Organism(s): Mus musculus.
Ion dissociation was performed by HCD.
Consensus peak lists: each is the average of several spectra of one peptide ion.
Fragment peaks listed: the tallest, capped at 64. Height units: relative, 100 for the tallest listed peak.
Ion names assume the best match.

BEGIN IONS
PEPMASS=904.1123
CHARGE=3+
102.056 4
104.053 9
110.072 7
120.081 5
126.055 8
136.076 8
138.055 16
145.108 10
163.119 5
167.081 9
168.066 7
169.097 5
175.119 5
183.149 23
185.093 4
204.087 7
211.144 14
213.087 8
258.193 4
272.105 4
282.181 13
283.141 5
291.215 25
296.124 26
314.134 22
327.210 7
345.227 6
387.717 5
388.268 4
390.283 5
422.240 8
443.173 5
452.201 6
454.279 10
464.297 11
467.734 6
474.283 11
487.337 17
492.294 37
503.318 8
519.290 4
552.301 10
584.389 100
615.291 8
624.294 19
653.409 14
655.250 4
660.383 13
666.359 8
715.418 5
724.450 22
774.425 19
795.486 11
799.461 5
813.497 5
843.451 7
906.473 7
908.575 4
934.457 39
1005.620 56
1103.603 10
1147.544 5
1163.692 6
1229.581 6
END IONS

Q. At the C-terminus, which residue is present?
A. Lysine [K].

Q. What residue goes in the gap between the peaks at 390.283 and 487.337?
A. The residue mass of proline (P) is 97.053, which matches the gap of 97.054.

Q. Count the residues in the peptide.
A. It contains 23 residues.

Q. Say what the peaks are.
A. 291.215 [y1] | 390.283 [y2] | 487.337 [y3] | 584.389 [y4] | 1103.603 [y9] | 552.301 [y9^2] | 258.193 [b1] | 345.227 [b2] | 492.294 [b3] | 660.383 [b5] | 774.425 [b6] | 934.457 [b7] | 653.409 [y5-98] | 724.450 [y6-98] | 795.486 [y7-98] | 908.575 [y8-98] | 1005.620 [y9-98] | 503.318 [y9-98^2] | 1163.692 [y11-98] | 474.283 [b3-18] | 1229.581 [b10-18] | 464.297 [a3] | 906.473 [a7] | 169.097 [PA internal] | 183.149 [PI-28 internal] | 185.093 [PD-28 internal] | 211.144 [PI internal] | 213.087 [PD internal] | 282.181 [API internal] | 283.141 [PAN internal] | 296.124 [PDT-18 internal] | 314.134 [PDT internal] | 443.173 [PANC(cam) internal] | 655.250 [PANC(cam)PD internal] | 104.053 [Imm-M] | 120.081 [Imm-F] | 145.108 [whole tag]

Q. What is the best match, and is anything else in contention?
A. (itraq4)-ISFPANC(cam)PDTMASAPIAAS(ph)PPVK(itraq4)
Confidence: very high

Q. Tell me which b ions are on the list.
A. b1, b2, b3, b5, b6 and b7.